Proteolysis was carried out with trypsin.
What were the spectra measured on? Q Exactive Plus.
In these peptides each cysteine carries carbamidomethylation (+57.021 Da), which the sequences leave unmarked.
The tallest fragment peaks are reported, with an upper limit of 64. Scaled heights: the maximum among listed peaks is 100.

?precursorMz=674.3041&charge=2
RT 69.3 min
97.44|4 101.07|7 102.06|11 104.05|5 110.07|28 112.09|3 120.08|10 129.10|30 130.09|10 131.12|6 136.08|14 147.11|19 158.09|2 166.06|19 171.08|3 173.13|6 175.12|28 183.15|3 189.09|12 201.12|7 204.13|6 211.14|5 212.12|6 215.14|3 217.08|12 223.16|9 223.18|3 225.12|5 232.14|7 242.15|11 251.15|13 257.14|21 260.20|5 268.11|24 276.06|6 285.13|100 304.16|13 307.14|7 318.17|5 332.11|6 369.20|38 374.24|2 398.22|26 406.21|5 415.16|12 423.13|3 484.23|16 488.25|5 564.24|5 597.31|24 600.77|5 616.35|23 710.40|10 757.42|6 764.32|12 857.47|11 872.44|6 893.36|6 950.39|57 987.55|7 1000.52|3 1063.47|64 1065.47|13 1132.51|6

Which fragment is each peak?
175.12 [y1]; 304.16 [y2]; 564.24 [y4]; 764.32 [y6]; 893.36 [y7]; 950.39 [y8]; 1063.47 [y9]; 600.77 [y10^2]; 285.13 [b2]; 398.22 [b3]; 158.09 [y1-17]; 257.14 [a2]; 223.16 [HL-28 internal]; 251.15 [HL internal]; 102.06 [imm(E)]; 104.05 [imm(M)]; 110.07 [imm(H)]; 112.09 [imm(R-17)]; 120.08 [imm(F)]

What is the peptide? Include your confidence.
FHLGEAEMEER
Conf.: 0.99

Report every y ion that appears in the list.
y1, y2, y4, y6, y7, y8, y9 and y10.